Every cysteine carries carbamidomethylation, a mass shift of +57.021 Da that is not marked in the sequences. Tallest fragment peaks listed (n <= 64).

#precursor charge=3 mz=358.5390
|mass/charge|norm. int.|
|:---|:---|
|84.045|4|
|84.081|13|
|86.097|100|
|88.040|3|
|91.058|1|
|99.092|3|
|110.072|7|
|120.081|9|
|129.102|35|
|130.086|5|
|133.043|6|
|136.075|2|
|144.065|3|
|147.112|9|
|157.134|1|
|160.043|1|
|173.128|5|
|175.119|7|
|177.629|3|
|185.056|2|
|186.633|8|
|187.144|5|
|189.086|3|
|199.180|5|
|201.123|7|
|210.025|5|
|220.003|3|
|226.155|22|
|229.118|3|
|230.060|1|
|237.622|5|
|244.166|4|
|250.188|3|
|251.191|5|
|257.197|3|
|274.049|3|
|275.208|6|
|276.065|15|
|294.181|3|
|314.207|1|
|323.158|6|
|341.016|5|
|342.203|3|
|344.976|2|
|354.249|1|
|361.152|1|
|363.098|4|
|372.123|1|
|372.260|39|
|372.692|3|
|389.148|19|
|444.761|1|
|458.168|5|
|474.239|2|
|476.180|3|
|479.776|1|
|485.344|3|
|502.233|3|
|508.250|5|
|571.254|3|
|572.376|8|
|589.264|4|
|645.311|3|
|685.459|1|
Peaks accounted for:
ion	m/z
K-NH3 immonium	84.081
L/I immonium	86.097
D immonium	88.040
y1-H2O	129.102
y1-NH3	130.086
a1	133.043
y1	147.112
int IS-CO	173.128
y3 2+	186.633
int IS	201.123
int PK	226.155
int DL	229.118
y2-H2O	257.197
y2	275.208
b2	276.065
int LIS	314.207
int DLI	342.203
y3-H2O	354.249
a3	361.152
y3	372.260
b3	389.148
a4	474.239
y4	485.344
b4	502.233
b5-H2O	571.254
y5	572.376
b5	589.264
y6	685.459
Proposed sequence: CDLISIPKK
How sure: 99%
Mods: only the fixed ones
Theoretical neutral mass: 1072.5951 Da
Precursor mass error: +0.1 ppm
Taxon: Homo sapiens
Precursor neutral mass: 1072.595 Da

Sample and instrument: Organism(s): Homo sapiens. The data come from Q Exactive.